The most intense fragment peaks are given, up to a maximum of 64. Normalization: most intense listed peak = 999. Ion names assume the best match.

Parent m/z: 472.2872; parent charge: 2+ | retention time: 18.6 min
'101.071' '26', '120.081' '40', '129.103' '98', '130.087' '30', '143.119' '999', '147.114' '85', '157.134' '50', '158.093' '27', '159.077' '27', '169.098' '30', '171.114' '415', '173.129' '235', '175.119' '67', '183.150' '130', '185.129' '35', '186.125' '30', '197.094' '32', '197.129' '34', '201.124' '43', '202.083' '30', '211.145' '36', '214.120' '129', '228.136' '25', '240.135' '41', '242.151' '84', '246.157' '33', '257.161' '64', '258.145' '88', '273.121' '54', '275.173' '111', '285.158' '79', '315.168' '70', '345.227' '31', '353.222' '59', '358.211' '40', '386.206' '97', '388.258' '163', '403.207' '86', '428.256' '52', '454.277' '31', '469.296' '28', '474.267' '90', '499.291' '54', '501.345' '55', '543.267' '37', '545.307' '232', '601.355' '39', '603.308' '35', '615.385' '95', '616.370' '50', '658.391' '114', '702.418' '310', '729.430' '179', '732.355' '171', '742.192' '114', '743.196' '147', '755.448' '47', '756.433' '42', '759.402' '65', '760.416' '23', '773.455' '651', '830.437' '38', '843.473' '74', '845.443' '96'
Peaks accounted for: 101.071 (immonium Q) | 129.103 (y1-18) | 130.087 (y1-17) | 143.119 (a2) | 147.114 (y1) | 157.134 (LA-28 internal) | 159.077 (AS internal) | 171.114 (b2) | 185.129 (LA internal) | 202.083 (SN internal) | 228.136 (NI internal) | 242.151 (b3) | 257.161 (y2-18) | 258.145 (y2-17) | 273.121 (ASN internal) | 275.173 (y2) | 315.168 (SNI internal) | 386.206 (LASN internal) | 388.258 (y3) | 428.256 (SNIL internal) | 501.345 (y4) | 615.385 (y5) | 702.418 (y6) | 755.448 (y7-18) | 756.433 (y7-17) | 773.455 (y7)
Top hit: GLASNILQK
Assignment confidence: secure, 99%
Chemical formula: C41H74N12O13 | Calculated mass: 942.5498 Da | Precursor error: +10.6 ppm | Intensity explained: 57% | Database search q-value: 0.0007 | From protein: HD/PDEase domain protein (DEACI_2523, A0A8S0VXF6) | Organism: Acididesulfobacillus acetoxydans | Stretches of unproven order: G1-L2

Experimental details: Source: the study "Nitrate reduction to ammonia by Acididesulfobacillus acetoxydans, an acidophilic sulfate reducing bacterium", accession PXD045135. Sample origin: Acididesulfobacillus acetoxydans. Conditions of this sample: strain: DSM 29876; material: cells; medium: anoxic basal medium with glycerol and yeast extract; time: mid-exponential phase; treatment: sulfate as electron acceptor (20 mM sulfate). The enzyme used for digestion was trypsin. The spectra come from Orbitrap Exploris 480, and fragmentation was by HCD.